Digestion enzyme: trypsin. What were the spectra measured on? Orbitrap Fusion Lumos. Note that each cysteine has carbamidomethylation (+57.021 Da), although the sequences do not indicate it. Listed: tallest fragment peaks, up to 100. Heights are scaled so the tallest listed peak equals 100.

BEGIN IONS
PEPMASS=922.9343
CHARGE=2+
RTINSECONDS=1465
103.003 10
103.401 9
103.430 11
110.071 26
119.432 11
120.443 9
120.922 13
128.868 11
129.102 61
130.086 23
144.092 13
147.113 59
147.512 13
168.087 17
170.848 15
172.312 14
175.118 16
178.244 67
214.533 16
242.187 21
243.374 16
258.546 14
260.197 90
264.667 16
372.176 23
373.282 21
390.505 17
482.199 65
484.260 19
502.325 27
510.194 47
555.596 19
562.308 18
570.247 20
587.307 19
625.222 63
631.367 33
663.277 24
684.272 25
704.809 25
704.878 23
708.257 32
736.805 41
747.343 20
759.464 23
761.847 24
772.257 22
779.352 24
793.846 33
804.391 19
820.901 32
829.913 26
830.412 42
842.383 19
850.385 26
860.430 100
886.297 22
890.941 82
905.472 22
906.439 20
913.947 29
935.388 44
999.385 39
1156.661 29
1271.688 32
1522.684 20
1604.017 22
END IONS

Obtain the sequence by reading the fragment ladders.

Precursor m/z = 922.9343, charge = 2+, neutral mass = 1843.854 Da.

y ions, from the C-terminus, starting at water plus a proton (19.018):
y1 147.113: +128.095 = K
y2 260.197: +113.084 = L/I
y3 373.282: +113.085 = L/I
y4 502.325: +129.043 = E
y5 631.367: +129.042 = E
y6 759.464: +128.097 = K
Delta mass, final y ion to intact peptide (MH+): 1085.40 = a gap that this step does not resolve

b series read N-terminus first; origin at a proton (1.007):
b 510.194: +509.187 = a gap that this step does not resolve
b 625.222: +115.028 = D
b 772.257: +147.035 = M(+15.99)
b 886.297: +114.040 = N
b 999.385: +113.088 = L/I

Between the cleavages of b 999.385 and y 759.464, by the precursor mass: 87.02 = S

The steps fix <gap 509.187>DM(ox)NLSKEELLK, where a mass stands for residues that they leave open. I and L are not distinguished.

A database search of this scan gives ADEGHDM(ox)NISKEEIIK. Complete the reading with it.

509.187: ADEGH, 509.187 by calculation
Peptide mass: 1843.862 Da (calculated).

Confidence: 0.99
Explained peaks: 110.071 (H immonium) | 129.102 (y1-H2O+) | 130.086 (y1-NH3+) | 147.113 (y1+) | 242.187 (y2-H2O+) | 260.197 (y2+) | 372.176 (int(EEI)) | 373.282 (y3+) | 482.199 (a5+) | 502.325 (y4+) | 510.194 (b5+) | 625.222 (b6+) | 631.367 (y5+) | 663.277 (b12-H2O++) | 708.257 (b7-CH4SO+) | 736.805 (b13++) | 759.464 (y6+) | 772.257 (b7+) | 820.901 (y14-H2O++) | 829.913 (y14++) | 830.412 (y14++ isotope) | 886.297 (b8+) | 890.941 (parent-CH4SO++) | 935.388 (b9-CH4SO+) | 999.385 (b9+) | 1156.661 (y10-CH4SO+) | 1271.688 (y11-CH4SO+)